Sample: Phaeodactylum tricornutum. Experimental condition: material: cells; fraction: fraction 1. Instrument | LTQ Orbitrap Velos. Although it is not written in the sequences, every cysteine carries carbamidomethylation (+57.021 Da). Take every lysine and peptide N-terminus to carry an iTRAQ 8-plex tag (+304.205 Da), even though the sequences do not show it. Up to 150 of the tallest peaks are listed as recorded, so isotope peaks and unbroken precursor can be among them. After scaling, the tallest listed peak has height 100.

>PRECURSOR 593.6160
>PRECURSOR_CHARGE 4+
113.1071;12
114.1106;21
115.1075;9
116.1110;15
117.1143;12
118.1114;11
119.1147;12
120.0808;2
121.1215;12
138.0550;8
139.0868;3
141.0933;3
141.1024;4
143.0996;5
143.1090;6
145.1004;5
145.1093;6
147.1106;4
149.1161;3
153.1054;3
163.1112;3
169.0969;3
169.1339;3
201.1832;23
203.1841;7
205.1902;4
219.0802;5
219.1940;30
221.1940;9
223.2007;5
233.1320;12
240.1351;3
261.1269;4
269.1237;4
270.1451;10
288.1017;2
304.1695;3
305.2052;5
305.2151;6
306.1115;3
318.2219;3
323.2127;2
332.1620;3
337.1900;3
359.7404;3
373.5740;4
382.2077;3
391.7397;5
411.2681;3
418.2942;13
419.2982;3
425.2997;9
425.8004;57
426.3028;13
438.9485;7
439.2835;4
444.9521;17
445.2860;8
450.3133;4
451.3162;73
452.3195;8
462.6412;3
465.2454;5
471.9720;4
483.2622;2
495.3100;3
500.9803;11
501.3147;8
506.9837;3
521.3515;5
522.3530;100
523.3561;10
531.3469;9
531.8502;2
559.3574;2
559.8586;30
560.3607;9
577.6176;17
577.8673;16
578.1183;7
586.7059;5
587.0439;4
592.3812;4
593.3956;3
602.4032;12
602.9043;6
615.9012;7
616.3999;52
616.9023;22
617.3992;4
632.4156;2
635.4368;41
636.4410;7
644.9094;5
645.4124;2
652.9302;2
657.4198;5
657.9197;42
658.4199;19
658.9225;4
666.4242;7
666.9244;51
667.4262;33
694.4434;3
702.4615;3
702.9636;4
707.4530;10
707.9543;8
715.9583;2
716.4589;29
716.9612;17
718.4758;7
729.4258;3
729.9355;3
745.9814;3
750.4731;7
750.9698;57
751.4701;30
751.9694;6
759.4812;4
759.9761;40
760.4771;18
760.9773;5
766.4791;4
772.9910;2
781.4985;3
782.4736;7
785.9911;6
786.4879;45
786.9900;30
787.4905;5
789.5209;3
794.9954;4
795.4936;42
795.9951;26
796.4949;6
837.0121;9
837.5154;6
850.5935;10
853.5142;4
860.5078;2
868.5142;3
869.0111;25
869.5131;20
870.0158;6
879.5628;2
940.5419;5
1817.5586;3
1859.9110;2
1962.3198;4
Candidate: LKPNGITVSAM[Oxidation]LAK
Confidence: 99%
Alternatives: none
Measured neutral mass: 2370.435 Da; Order not fixed by the main ion series: P3-N4
Fragment matches: y2 (522.3530); y1 (451.3162); b9-H2O++ (750.9698); b2++ (425.8004); b6++ (616.3999); b7++ (666.9244); b10-H2O++ (786.4879); b7-H2O++ (657.9197); b10++ (795.4936); y3 (635.4368); b9++ (759.9761); b7++ M+1 (667.4262); b10-H2O++ M+1 (786.9900); b5++ (559.8586); b9-H2O++ M+1 (751.4701); b8++ (716.4589); b10++ M+1 (795.9951); b11++ (869.0111); b6++ M+1 (616.9023); tag reporter (114.1106); b11++ M+1 (869.5131); b7-H2O++ M+1 (658.4199); b9++ M+1 (760.4771); precursor-CH4SO++++ (577.6176); b8++ M+1 (716.9612); precursor-CH4SO++++ M+1 (577.8673); tag reporter (116.1110); b2++ M+1 (426.3028); b1 (418.2942); tag reporter (113.1071); tag reporter (119.1147); tag reporter (117.1143); tag reporter (121.1215); M[Oxidation]L-CO internal (233.1320); tag reporter (118.1114); b2 (850.5935); b8-H2O++ (707.4530); y2 M+1 (523.3561); tag reporter (115.1075); b5++ M+1 (560.3607); b4++ (531.3469); y1 M+1 (452.3195); b8-H2O++ M+1 (707.9543); y3 M+1 (636.4410); y4-CH4SO (718.4758); precursor-CH4SO++++ M+2 (578.1183); y4 (782.4736); b11++ M+2 (870.0158); b9-H2O++ M+2 (751.9694); b10++ M+2 (796.4949); cleaved tag (305.2151); y6 (940.5419); b10-H2O++ M+2 (787.4905); b9++ M+2 (760.9773); AM[Oxidation] internal (219.0802); y4++ (391.7397); PNG internal (269.1237); b6++ M+2 (617.3992); M[Oxidation]L internal (261.1269); y5 (853.5142); b7-H2O++ M+2 (658.9225); y4-CH4SO++ (359.7404); AM[Oxidation]L internal (332.1620); SAM[Oxidation] internal (306.1115); y5-CH4SO (789.5209); PNGI internal (382.2077); b1 M+1 (419.2982); y3++ (318.2219); SAM[Oxidation]-H2O internal (288.1017); b4++ M+1 (531.8502)